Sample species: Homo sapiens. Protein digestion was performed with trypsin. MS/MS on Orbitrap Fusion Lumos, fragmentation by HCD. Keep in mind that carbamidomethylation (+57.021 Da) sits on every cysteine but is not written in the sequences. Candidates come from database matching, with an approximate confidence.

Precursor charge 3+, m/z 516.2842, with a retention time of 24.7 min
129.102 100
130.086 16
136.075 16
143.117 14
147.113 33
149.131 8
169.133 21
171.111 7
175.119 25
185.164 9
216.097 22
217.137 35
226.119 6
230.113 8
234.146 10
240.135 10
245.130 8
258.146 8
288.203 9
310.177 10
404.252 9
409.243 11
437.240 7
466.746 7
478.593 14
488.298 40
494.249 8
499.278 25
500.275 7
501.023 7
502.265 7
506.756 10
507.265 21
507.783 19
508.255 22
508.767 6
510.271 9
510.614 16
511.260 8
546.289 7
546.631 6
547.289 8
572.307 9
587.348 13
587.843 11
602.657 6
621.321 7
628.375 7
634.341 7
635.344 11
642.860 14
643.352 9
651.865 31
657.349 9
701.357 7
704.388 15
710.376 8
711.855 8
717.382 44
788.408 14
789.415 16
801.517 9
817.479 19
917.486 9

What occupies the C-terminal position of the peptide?
That is lysine (K).

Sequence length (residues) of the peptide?
It contains 13 residues.

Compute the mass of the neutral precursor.
It comes to 1545.831 Da, via (m/z − 1.00728) × 3.

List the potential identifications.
{"IMEKKYHNVGLSK": "99%"}

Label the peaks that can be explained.
129.102 y1-H2O; 717.382 y12 2+; 217.137 a2; 147.113 y1; 651.865 y11 2+; 130.086 y1-NH3; 136.075 Y immonium; 510.614 precursor-NH3 3+; 478.593 y12 3+; 642.860 y11-H2O 2+; 587.348 y10 2+; 240.135 internal GLS-H2O; 234.146 y2; 643.352 y11-NH3 2+; 404.252 y4; 572.307 b9 2+; 657.349 b11 2+; 917.486 y8; 245.130 b2; 258.146 internal GLS; 502.265 b4